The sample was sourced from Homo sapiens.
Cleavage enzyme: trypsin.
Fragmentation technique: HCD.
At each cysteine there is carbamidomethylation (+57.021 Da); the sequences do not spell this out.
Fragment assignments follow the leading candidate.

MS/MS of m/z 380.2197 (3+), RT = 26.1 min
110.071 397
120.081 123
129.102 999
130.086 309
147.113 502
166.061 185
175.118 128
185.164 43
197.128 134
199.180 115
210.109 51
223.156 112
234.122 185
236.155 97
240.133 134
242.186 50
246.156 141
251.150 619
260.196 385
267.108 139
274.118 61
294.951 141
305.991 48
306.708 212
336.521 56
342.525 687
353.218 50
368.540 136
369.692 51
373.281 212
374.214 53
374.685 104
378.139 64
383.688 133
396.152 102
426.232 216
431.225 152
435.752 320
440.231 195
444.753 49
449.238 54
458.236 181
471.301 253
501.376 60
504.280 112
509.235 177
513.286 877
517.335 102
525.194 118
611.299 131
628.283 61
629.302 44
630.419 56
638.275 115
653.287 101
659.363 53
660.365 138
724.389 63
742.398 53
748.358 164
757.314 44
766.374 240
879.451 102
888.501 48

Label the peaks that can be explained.
147.11 (y1), 260.20 (y2), 373.28 (y3), 501.38 (y4), 630.42 (y5), 888.50 (y7), 444.75 (y7 2+), 513.29 (y8 2+), 342.53 (y8 3+), 251.15 (b2), 509.24 (b4), 638.28 (b5), 766.37 (b6), 383.69 (b6 2+), 879.45 (b7), 440.23 (b7 2+), 129.10 (y1-H2O), 130.09 (y1-NH3), 242.19 (y2-H2O), 306.71 (y5-H2O 2+), 435.75 (y7-H2O 2+), 504.28 (y8-H2O 2+), 748.36 (b6-H2O), 374.69 (b6-H2O 2+), 431.23 (b7-H2O 2+), 223.16 (a2), 374.21 (precursor-H2O 3+), 267.11 (int HE), 378.14 (int HEE-H2O), 396.15 (int HEE), 525.19 (int HEEE), 110.07 (immonium H)

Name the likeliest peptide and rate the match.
{"LHEEEKILK": "high, 99%"}